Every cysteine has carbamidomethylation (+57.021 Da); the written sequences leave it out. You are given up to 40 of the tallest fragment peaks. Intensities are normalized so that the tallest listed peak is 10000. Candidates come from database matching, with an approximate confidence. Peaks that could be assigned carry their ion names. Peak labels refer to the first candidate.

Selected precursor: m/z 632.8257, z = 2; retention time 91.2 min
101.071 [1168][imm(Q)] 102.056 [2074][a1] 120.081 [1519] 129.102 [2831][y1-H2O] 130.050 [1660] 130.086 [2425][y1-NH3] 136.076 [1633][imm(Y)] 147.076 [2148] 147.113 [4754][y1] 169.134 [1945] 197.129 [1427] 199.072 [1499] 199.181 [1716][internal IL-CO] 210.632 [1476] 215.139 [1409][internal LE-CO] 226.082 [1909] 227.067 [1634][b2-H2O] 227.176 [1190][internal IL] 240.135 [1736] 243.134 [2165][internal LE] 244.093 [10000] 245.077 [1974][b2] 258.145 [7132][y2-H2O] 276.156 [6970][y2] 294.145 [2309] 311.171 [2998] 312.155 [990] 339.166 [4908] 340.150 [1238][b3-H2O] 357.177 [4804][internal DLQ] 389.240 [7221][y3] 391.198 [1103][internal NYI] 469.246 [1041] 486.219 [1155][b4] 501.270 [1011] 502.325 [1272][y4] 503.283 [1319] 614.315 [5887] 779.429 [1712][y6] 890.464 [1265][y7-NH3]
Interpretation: EDLQNYILEK [0.99]
Mods: none | Monoisotopic mass: 1263.6347 Da | Error: +1.7 ppm | Share of listed intensity explained: 56% | Bond coverage: 6 of 9 | From protein: Thioredoxin-related transmembrane protein 4 (TMX4, Q9H1E5) | Taxon: Homo sapiens | Precursor neutral mass: 1263.637 Da

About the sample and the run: The sample under study is from Homo sapiens. Experimental condition: material: brain microvessels; extract: tryptic peptides (FASP). Protease: trypsin. These are HCD spectra acquired on Q Exactive HF.